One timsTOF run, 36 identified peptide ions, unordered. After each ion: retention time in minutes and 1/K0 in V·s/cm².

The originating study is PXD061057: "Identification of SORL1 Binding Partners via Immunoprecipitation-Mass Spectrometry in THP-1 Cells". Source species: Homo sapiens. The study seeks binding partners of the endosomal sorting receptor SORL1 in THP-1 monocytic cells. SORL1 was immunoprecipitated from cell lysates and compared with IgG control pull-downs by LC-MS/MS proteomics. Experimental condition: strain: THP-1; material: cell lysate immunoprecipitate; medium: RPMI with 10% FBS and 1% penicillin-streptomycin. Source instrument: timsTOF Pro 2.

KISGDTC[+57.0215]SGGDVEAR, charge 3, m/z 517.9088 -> 1/K0 0.776, RT 14.3 min
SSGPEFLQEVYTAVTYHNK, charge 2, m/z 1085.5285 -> 1/K0 1.224, RT 63.1 min
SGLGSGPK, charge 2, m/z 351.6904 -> 1/K0 0.692, RT 3.8 min
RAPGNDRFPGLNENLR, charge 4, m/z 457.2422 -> 1/K0 0.804, RT 30.7 min
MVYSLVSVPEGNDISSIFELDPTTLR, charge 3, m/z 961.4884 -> 1/K0 0.984, RT 68.4 min
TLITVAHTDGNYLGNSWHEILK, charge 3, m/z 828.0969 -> 1/K0 1.055, RT 54.4 min
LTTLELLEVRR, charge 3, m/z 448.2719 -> 1/K0 0.765, RT 46.1 min
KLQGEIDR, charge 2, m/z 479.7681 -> 1/K0 0.808, RT 12.0 min
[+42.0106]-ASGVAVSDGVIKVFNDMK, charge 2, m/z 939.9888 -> 1/K0 1.250, RT 64.4 min
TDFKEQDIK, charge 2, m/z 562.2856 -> 1/K0 0.869, RT 18.2 min
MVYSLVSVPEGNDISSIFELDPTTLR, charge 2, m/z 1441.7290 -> 1/K0 1.389, RT 68.4 min
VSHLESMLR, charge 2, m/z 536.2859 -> 1/K0 0.862, RT 26.1 min
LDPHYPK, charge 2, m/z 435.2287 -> 1/K0 0.791, RT 15.8 min
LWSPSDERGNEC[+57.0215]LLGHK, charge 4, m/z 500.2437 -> 1/K0 0.789, RT 35.4 min
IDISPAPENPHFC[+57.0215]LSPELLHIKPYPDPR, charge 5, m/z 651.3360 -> 1/K0 0.917, RT 58.0 min
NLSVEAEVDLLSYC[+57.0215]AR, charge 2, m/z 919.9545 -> 1/K0 1.117, RT 61.2 min
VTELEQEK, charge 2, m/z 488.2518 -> 1/K0 0.827, RT 14.8 min
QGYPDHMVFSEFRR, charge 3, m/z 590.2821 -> 1/K0 0.851, RT 38.1 min
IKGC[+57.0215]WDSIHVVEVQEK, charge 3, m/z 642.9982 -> 1/K0 0.923, RT 37.9 min
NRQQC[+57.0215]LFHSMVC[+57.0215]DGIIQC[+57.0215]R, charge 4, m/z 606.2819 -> 1/K0 0.834, RT 42.5 min
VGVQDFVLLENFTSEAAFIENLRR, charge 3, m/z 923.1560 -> 1/K0 0.992, RT 68.7 min
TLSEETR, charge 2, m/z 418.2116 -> 1/K0 0.766, RT 10.5 min
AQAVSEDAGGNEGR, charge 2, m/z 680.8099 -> 1/K0 0.880, RT 13.5 min
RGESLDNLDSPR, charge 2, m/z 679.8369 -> 1/K0 0.958, RT 22.9 min
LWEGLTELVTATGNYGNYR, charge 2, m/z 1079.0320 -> 1/K0 1.192, RT 65.7 min
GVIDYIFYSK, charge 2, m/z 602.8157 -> 1/K0 0.903, RT 57.5 min
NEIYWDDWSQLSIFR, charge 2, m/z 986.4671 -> 1/K0 1.140, RT 67.3 min
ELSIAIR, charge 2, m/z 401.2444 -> 1/K0 0.736, RT 35.1 min
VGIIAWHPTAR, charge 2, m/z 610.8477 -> 1/K0 0.927, RT 36.6 min
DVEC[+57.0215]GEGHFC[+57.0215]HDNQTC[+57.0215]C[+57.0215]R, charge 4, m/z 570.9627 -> 1/K0 0.839, RT 18.2 min
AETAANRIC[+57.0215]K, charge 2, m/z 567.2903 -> 1/K0 0.860, RT 10.1 min
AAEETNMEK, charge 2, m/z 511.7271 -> 1/K0 0.808, RT 9.8 min
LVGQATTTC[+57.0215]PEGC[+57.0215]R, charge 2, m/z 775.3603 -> 1/K0 0.978, RT 21.6 min
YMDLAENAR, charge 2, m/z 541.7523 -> 1/K0 0.849, RT 27.8 min
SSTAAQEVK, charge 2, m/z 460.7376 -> 1/K0 0.769, RT 2.8 min
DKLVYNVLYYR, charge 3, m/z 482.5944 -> 1/K0 0.781, RT 46.3 min